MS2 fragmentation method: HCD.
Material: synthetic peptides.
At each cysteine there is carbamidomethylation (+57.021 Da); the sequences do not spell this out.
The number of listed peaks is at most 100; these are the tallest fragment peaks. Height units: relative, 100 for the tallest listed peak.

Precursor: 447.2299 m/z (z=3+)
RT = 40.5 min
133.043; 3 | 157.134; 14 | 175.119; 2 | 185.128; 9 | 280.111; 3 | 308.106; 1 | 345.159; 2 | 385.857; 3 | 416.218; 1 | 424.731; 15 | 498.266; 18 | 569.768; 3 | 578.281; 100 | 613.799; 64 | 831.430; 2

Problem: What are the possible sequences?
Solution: LACFPCFLRR
Confidence in the match: confident

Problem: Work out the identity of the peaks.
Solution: [(133.043, "C(cam) immonium"), (157.134, "a2"), (175.119, "y1"), (185.128, "b2"), (280.111, "internal-CF-CO"), (308.106, "internal-CF"), (345.159, "b3"), (385.857, "y8^3"), (416.218, "y6-NH3^2"), (424.731, "y6^2"), (498.266, "y7^2"), (569.768, "y8-NH3^2"), (578.281, "y8^2"), (613.799, "y9^2"), (831.430, "y6-NH3")]